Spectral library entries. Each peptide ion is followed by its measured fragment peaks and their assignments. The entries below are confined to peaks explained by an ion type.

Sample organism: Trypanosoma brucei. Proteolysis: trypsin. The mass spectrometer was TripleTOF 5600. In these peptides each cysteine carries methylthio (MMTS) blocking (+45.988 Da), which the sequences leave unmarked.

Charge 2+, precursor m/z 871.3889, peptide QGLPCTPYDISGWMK
```
peak 136.075 / 1 = Y immonium
peak 159.092 / 2 = W immonium
peak 168.078 / 1 = b2-H2O
peak 169.061 / 1 = b2-NH3
peak 186.087 / 7 = b2
peak 219.061 / 2 = internal-PC-CO
peak 247.059 / 2 = internal-PC
peak 271.181 / 2 = a3
peak 278.156 / 3 = y2
peak 281.161 / 2 = b3-H2O
peak 282.144 / 9 = b3-NH3
peak 299.172 / 33 = b3
peak 348.104 / 3 = internal-PCT
peak 376.151 / 4 = internal-PYD
peak 379.198 / 2 = b4-NH3
peak 464.233 / 2 = y3
peak 521.251 / 4 = y4
peak 528.194 / 2 = b5-NH3
peak 590.273 / 2 = y5-H2O
peak 599.284 / 1 = y10++
peak 608.284 / 6 = y5
peak 618.280 / 2 = a6
peak 628.254 / 2 = b6-H2O
peak 629.245 / 3 = b6-NH3
peak 646.276 / 3 = b6
peak 713.300 / 3 = y12-H2O++
peak 721.370 / 7 = y6
peak 723.254 / 2 = internal-PCTPYD
peak 778.854 / 3 = y13++
peak 819.365 / 2 = y7-NH3
peak 836.403 / 4 = y7
peak 999.468 / 2 = y8
peak 1003.397 / 2 = b9-H2O
peak 1096.513 / 39 = y9
peak 1197.555 / 9 = y10
peak 1198.576 / 2 = y10 isotope
peak 1346.568 / 6 = y11
peak 1425.597 / 1 = y12-H2O
peak 1443.603 / 100 = y12
peak 1444.631 / 23 = y12 isotope
```
Estimated probability: 99%

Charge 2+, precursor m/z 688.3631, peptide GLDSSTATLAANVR
```
peak 143.121 / 9 = a2
peak 171.113 / 7 = b2
peak 173.096 / 3 = internal-TA
peak 175.124 / 10 = y1
peak 215.141 / 3 = internal-TL
peak 286.136 / 10 = b3
peak 373.173 / 9 = b4
peak 388.226 / 15 = y3
peak 442.187 / 4 = b5-H2O
peak 459.268 / 46 = y4
peak 460.187 / 4 = b5
peak 530.303 / 60 = y5
peak 543.232 / 7 = b6-H2O
peak 614.278 / 10 = b7-H2O
peak 632.296 / 16 = b7
peak 643.389 / 49 = y6
peak 679.366 / 22 = precursor-H2O++
peak 715.341 / 9 = b8-H2O
peak 733.334 / 4 = b8
peak 744.429 / 100 = y7
peak 815.476 / 56 = y8
peak 816.466 / 9 = y8 isotope
peak 828.404 / 10 = b9-H2O
peak 846.422 / 16 = b9
peak 899.462 / 7 = b10-H2O
peak 916.513 / 76 = y9
peak 917.448 / 7 = b10
peak 988.483 / 6 = b11
peak 1003.545 / 40 = y10
peak 1004.565 / 4 = y10 isotope
peak 1072.557 / 3 = y11-H2O
peak 1090.597 / 19 = y11
peak 1102.565 / 3 = b12
peak 1205.614 / 28 = y12
```
Estimated probability: 99%

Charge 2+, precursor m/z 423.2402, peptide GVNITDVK
```
peak 129.102 / 18 = a2
peak 147.113 / 2 = y1
peak 157.098 / 12 = b2
peak 200.141 / 2 = internal-NI-CO
peak 228.135 / 3 = internal-NI
peak 246.182 / 9 = y2
peak 271.141 / 9 = b3
peak 330.167 / 1 = internal-ITD
peak 345.195 / 7 = y6++
peak 356.233 / 3 = a4
peak 361.208 / 4 = y3
peak 384.224 / 4 = b4
peak 414.729 / 2 = precursor-NH3++
peak 444.209 / 4 = internal-NITD
peak 462.255 / 22 = y4
peak 485.268 / 1 = b5
peak 575.342 / 17 = y5
peak 582.293 / 2 = b6-H2O
peak 583.279 / 1 = b6-NH3
peak 671.374 / 1 = y6-H2O
peak 672.357 / 9 = y6-NH3
peak 689.382 / 100 = y6
peak 699.367 / 1 = b7
```
Estimated probability: 99%

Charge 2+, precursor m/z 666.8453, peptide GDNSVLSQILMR
```
peak 175.120 / 2 = y1
peak 301.153 / 3 = internal-NSV
peak 306.158 / 6 = y2
peak 356.121 / 8 = b4-H2O
peak 374.134 / 7 = b4
peak 419.241 / 8 = y3
peak 445.202 / 4 = a5
peak 455.189 / 16 = b5-H2O
peak 473.205 / 7 = b5
peak 532.321 / 8 = y4
peak 568.277 / 3 = b6-H2O
peak 586.278 / 3 = b6
peak 660.377 / 10 = y5
peak 747.421 / 45 = y6
peak 842.491 / 3 = y7-H2O
peak 860.497 / 100 = y7
peak 897.450 / 2 = b9-NH3
peak 914.458 / 3 = b9
peak 959.566 / 16 = y8
peak 1027.536 / 3 = b10
peak 1046.612 / 11 = y9
peak 1158.574 / 2 = b11
```
Estimated probability: 90%